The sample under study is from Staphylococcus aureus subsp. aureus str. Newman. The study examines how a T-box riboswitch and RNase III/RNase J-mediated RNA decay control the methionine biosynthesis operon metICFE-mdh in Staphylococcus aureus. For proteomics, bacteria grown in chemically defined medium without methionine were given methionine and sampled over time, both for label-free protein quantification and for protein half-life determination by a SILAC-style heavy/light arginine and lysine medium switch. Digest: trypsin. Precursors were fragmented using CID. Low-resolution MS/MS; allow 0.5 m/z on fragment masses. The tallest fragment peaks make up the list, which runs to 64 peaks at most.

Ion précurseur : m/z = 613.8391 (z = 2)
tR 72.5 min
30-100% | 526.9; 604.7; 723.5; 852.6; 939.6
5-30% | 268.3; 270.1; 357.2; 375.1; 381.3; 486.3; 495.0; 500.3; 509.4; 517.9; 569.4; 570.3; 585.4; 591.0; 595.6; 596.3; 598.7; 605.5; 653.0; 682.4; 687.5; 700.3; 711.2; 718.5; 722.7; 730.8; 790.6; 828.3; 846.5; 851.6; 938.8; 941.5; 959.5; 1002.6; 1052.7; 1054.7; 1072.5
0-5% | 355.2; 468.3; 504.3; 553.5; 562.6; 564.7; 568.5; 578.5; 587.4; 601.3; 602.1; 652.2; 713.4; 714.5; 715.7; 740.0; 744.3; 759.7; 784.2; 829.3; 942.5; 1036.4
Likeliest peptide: SSISEDVQIIK(+8) (prob. 99%)
Modifications: a heavy SILAC label on K11; Monoisotopic mass: 1225.6645 Da; Matched intensity: 60%; Bond coverage: 8 of 10; Protein's organism: Staphylococcus aureus
Marked peaks:
- y8+, 939.6
- y9++, 526.9
- precursor-H2O++, 604.7
- y7+, 852.6
- y6+, 723.5
- b10+, 1072.5
- y4+, 509.4
- b9+, 959.5
- y9+, 1052.7
- b10-H2O+, 1054.7
- y3+, 381.3
- b4-H2O+, 357.2
- y2+, 268.3
- b8-H2O+, 828.3
- b7+, 718.5
- b9-H2O+, 941.5
- b8+, 846.5
- b5-H2O+, 486.3
- b5+, 504.3
- b6-H2O+, 601.3